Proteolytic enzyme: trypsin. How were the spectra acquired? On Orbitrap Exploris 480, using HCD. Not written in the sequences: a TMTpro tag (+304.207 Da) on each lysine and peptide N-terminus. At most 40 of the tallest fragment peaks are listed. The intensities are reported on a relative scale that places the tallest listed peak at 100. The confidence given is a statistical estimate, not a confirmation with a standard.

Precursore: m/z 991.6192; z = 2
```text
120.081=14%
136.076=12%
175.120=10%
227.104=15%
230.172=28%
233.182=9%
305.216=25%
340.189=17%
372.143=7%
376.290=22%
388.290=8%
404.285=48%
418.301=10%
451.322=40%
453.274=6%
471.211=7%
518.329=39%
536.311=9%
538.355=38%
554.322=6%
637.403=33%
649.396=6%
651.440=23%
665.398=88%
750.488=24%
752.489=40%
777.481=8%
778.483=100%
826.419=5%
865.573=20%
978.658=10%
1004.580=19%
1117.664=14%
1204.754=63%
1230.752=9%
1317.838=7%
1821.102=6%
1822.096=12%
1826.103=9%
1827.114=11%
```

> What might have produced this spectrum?
VNFLPEIITLSK
Probability correct: 0.99
Competing matches: none in contention

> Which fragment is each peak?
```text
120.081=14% immonium F
136.076=12% unknown
175.120=10% unknown
227.104=15% internal-PE
230.172=28% unknown
233.182=9% unknown
305.216=25% whole tag
340.189=17% internal-LPE
372.143=7% unknown
376.290=22% a_1
388.290=8% unknown
404.285=48% b_1
418.301=10% unknown
451.322=40% y_1
453.274=6% internal-LPEI
471.211=7% unknown
518.329=39% b_2
536.311=9% unknown
538.355=38% y_2
554.322=6% internal-PEIIT
637.403=33% a_3
649.396=6% unknown
651.440=23% y_3
665.398=88% b_3
750.488=24% a_4
752.489=40% y_4
777.481=8% unknown
778.483=100% b_4
826.419=5% unknown
865.573=20% y_5
978.658=10% y_6
1004.580=19% b_6
1117.664=14% b_7
1204.754=63% y_8
1230.752=9% b_8
1317.838=7% y_9
1821.102=6% unknown
1822.096=12% unknown
1826.103=9% unknown
1827.114=11% unknown
```